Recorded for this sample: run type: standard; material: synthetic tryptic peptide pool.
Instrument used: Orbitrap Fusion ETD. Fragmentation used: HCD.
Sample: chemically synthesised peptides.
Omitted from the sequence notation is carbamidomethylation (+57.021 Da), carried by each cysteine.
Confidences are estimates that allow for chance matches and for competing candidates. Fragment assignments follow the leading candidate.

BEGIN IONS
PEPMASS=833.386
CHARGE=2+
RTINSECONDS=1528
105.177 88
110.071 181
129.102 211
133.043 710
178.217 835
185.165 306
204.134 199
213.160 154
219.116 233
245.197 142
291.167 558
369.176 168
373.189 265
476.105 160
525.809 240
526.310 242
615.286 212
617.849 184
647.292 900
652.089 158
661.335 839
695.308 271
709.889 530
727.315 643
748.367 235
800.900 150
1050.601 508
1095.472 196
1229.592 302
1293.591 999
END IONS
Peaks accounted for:
- y2 +GK, 204.134
- y3 +S, 291.167
- y6 +PCI, 661.335
- y7 +S, 748.367
- y10 +AM[Oxidation]E, 1095.472
- y12 +PT, 1293.591
- y12^2, 647.292
- y13^2 +C, 727.315
- b2 +IV, 213.160
- b3 +C, 373.189
- y1-18, 129.102
- y12-64, 1229.592
- y13-64^2, 695.308
- a2, 185.165
- C(cam) immonium, 133.043
Top candidate: IVCPTAM[Oxidation]ESPCISGK
Reliability: confident
Molecular formula: C68H116N18O24S3
Theoretical neutral mass: 1664.7572 Da
Backbone bonds with an ion: 7 of 14
Specificity: one end was not made by the enzyme
Order not fixed by the main ion series: I1-V2, P4-T5, A6-E8, P10-I12, G14-K15